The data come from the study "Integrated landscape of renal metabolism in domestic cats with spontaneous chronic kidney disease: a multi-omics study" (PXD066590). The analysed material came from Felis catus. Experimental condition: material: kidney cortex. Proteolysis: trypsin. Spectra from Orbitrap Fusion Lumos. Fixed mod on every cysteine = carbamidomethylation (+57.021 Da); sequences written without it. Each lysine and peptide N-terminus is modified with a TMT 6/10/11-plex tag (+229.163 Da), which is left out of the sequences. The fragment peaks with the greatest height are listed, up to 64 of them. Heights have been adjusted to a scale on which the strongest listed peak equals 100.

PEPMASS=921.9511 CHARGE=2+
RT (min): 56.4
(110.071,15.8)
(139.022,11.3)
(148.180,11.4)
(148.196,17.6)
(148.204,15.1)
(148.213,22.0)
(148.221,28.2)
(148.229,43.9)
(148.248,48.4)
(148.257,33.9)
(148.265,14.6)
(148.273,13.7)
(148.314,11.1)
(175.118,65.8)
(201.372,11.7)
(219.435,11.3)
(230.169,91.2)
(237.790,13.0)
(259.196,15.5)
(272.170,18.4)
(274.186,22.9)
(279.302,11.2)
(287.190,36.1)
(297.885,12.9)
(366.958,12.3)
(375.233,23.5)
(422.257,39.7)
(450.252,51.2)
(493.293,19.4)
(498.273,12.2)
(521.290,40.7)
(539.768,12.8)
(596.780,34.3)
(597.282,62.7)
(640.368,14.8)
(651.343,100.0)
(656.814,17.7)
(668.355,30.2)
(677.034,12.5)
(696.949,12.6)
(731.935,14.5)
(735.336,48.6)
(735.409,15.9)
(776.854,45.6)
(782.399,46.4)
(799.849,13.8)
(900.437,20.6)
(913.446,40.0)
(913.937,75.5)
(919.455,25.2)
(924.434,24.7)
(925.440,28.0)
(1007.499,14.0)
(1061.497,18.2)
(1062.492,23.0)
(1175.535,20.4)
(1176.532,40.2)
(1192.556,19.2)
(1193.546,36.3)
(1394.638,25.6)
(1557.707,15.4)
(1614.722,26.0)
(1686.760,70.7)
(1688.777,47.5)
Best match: GYAFNHSADFETVR, 0.99
PTMs: only the fixed ones; Calculated mass: 1841.8900 Da; Matched intensity: 43%; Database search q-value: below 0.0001; Protein match: Actin-related protein 2 (CORO2B, A0ABI7XA77); Protein's organism: Felis catus; Order taken from the database: S7-D9, F10-E11
Peak assignments: y1 +R (175.118); y2 +V (274.186); y3 +T (375.233); y5 +FE (651.343); y8 +SAD (924.434); y9 +H (1061.497); y10 +N (1175.535); b1 +G (287.190); b2 +Y (450.252); b3 +A (521.290); b4 +F (668.355); b5 +N (782.399); b6 +H (919.455); b9 +SAD (1192.556); b9^2 (596.780); a1 (259.196); a2 (422.257); a3 (493.293); H immonium (110.071); whole tag (230.169); y8 isotope (925.440); y9 isotope (1062.492)